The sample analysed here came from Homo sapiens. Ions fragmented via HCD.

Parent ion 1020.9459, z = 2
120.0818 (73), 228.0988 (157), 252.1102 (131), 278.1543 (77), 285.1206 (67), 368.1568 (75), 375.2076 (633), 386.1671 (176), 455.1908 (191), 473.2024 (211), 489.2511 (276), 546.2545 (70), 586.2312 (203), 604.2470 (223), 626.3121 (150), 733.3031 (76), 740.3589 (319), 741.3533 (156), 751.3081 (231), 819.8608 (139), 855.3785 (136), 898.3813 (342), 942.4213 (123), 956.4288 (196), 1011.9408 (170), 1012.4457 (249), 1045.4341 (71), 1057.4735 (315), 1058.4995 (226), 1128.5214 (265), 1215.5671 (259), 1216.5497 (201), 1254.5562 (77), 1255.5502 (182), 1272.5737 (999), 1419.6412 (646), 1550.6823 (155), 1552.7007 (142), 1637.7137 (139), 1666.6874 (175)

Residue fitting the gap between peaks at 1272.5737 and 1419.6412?
That is a gap of 147.0675, so it matches phenylalanine (F) (residue mass 147.0684).

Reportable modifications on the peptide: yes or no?
Modifications to report: none.

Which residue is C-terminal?
That is lysine (K).

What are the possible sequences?
GTSGTSMFGSATTDNHNPMK
Assignment confidence: high

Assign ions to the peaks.
278.1543 → y2
375.2076 → y3
489.2511 → y4
626.3121 → y5
740.3589 → y6
855.3785 → y7
956.4288 → y8
1057.4735 → y9
1128.5214 → y10
1272.5737 → y12
1419.6412 → y13
1550.6823 → y14
1637.7137 → y15
1666.6874 → b17
1254.5562 → y12-H2O
1255.5502 → y12-NH3
228.0988 → b3-H2O
285.1206 → b4-H2O
386.1671 → b5-H2O
473.2024 → b6-H2O
604.2470 → b7-H2O
751.3081 → b8-H2O
1011.9408 → prec-H2O++
1012.4457 → prec-NH3++
252.1102 → int. NH
120.0818 → F immonium

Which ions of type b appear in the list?
b17.

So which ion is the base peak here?
The peak at m/z 1272.5737 is assigned to y12, which represents the last 12 residues (GSATTDNHNPMK), charge 1+.

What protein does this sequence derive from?
mRNA export factor RAE1 (RAE1, P78406), residues 11 to 30.

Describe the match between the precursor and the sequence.
The deviation from the calculated m/z of 1020.9411 is +4.7 ppm.